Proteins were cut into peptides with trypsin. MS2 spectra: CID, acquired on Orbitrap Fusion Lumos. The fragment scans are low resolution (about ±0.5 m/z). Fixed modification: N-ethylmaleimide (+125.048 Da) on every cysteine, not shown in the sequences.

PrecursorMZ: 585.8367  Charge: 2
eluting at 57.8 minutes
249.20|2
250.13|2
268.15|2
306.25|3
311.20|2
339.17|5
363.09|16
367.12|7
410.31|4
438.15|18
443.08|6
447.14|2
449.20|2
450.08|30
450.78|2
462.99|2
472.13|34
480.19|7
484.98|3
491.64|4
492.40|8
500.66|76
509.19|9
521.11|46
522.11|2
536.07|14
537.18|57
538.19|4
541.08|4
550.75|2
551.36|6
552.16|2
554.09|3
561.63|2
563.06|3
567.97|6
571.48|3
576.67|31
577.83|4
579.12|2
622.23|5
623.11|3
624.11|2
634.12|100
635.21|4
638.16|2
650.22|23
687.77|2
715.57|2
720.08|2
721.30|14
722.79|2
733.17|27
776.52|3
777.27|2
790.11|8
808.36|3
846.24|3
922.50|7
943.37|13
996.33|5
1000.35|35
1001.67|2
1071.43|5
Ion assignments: 363.09 -> y3 +GMR | 450.08 -> y4 +S | 521.11 -> y5 +A | 634.12 -> y6 +I | 733.17 -> y7 +V | 367.12 -> y7(2+) | 846.24 -> y8 +L | 943.37 -> y9 +P | 472.13 -> y9(2+) | 1000.35 -> y10 +G | 500.66 -> y10(2+) | 1071.43 -> y11 +A | 536.07 -> y11(2+) | 438.15 -> b5 | 537.18 -> b6 +V | 650.22 -> b7 +I | 721.30 -> b8 +A | 808.36 -> b9 +S | 996.33 -> b11 +GM | 509.19 -> a6 | 622.23 -> a7 | 576.67 -> p-18(2+) | 522.11 -> y5 13C | 538.19 -> b6 13C | 635.21 -> y6 13C
Assignment: VAGPLVIASGMR
Conf.: secure
Mass error: -0.2 ppm; Share of listed intensity explained: 82%; Backbone bonds with an ion: 10 of 11; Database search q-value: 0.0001; Measured neutral mass: 1169.659 Da; Residues whose order the peaks leave open: G10-M11